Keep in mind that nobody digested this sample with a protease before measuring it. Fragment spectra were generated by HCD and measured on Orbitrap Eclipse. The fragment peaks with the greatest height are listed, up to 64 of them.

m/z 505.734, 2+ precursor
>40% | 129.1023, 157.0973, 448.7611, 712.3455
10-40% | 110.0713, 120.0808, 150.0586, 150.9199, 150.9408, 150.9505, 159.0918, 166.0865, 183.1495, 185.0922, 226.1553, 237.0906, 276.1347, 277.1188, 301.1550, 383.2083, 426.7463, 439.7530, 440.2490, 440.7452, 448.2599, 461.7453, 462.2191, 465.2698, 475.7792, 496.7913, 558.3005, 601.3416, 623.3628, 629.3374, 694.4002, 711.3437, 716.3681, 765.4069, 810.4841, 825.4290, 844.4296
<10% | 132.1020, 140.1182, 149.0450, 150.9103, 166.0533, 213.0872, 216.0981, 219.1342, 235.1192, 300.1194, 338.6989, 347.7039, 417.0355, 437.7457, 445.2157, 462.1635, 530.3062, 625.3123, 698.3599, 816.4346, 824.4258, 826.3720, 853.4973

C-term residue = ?
The residue is methionine (M).

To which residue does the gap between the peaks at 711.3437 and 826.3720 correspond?
The gap is 115.0283, which matches aspartate (D), residue mass 115.0269.

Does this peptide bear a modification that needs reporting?
No.

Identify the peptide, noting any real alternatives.
SPDAKFQSM
Conf.: very high

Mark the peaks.
150.0586 [y1+ +M] | 237.0906 [y2+ +S] | 711.3437 [y6+] | 826.3720 [y7+ +D] | 462.2191 [y8++ +P] | 185.0922 [b2+ +SP] | 300.1194 [b3+ +D] | 157.0973 [a2+] | 120.0808 [F immonium]